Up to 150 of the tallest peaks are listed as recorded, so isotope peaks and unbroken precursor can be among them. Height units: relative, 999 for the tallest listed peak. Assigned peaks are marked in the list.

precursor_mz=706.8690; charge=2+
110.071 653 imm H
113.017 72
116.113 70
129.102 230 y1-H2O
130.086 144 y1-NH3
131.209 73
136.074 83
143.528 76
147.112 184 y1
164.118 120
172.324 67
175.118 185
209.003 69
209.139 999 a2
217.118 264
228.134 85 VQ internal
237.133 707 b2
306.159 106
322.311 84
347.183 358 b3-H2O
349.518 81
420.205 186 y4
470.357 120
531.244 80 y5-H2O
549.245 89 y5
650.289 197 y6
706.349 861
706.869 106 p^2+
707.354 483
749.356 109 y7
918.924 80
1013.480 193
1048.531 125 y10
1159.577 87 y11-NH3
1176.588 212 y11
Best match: HVQVTVVTESGEK [99%]
Mods: none
Molecular formula: C60H101N17O22
Calculated mass: 1411.7307 Da
Matched intensity: 60%
Backbone bonds with an ion: 7 of 12
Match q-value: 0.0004
Source protein: Gamma-glutamylcyclotransferase (NITMOv2_1740, A0A0K2GB37)
Position in protein: 88-100
Organism: Nitrospira moscoviensis
Order taken from the database: H1-V2, V4-V6, S10-E12

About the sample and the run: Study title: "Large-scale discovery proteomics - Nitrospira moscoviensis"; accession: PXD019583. The material is from Nitrospira moscoviensis. Digestion protease: trypsin. The data come from Q Exactive.